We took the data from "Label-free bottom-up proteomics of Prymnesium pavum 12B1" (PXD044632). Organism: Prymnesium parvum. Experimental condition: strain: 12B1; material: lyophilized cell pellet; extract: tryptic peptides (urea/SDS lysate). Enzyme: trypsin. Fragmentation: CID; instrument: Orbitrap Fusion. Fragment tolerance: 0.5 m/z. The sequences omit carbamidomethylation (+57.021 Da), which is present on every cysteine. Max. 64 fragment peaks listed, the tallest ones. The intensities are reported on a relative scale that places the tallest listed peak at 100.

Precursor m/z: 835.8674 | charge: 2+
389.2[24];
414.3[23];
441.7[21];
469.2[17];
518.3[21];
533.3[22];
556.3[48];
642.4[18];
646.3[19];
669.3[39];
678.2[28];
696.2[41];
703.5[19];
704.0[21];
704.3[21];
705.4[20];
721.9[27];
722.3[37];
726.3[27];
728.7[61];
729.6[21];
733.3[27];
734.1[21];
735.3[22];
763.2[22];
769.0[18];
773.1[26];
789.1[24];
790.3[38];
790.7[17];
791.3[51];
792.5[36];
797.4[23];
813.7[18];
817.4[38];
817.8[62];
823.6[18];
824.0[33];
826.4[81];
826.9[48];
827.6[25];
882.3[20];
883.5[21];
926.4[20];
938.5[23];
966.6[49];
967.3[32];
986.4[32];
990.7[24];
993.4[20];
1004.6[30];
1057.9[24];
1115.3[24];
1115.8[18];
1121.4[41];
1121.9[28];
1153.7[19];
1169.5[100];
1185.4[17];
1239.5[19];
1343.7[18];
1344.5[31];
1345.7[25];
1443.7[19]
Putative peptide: DVTWDQEQIDM(ox)FK, probability 0.99
Precursor error: -5.5 ppm
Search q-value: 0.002
Protein's organism: Prymnesium parvum
Stretches of unproven order: D1-V2, D5-Q6, D10-K13
What each peak is: 556.3 is y4, 669.3 is y5, 678.2 is y10^2, 728.7 is y11^2, 797.4 is y6, 826.4 is precursor-H2O^2, 926.4 is y7, 1169.5 is y9